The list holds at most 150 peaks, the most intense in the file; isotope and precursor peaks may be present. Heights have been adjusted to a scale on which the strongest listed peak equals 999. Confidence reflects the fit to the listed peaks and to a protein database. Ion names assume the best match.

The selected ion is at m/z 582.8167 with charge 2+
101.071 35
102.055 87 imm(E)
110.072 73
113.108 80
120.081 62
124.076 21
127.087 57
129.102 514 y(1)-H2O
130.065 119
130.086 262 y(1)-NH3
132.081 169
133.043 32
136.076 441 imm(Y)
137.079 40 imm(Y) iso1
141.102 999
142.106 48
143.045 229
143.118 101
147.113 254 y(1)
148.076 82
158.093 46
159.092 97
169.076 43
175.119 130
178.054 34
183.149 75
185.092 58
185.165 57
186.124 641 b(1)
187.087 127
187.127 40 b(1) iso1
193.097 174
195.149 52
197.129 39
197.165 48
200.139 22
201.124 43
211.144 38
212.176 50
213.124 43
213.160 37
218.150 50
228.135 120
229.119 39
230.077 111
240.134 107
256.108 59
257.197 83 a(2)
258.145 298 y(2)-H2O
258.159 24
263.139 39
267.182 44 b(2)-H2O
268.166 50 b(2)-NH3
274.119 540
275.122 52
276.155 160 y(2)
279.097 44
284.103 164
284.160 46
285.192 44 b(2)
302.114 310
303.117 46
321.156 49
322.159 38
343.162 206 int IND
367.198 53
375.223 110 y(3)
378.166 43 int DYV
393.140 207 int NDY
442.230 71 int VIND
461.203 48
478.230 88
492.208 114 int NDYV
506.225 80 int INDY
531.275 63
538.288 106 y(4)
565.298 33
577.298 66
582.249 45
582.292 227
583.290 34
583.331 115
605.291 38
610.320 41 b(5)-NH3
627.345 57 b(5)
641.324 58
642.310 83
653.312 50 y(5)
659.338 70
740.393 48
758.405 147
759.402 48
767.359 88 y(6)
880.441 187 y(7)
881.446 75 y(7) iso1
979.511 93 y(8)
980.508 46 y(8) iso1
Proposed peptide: [Carbamidomethyl]-KVINDYVEK
Posterior probability: 80%
Other contenders: K[Carbamidomethyl]VINDYVEK, probability 10%
Same sequence; the site is what is uncertain.

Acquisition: Sample species: Rattus norvegicus. The study defines the protein composition of scent marks deposited by female rats and compares it with voided urine and clitoral gland extracts to identify the tissue origin of scent proteins. Samples come from Brown Norway and Wistar Han laboratory females and from wild-caught females, and were analysed by label-free quantitative proteomics. The digestion used trypsin.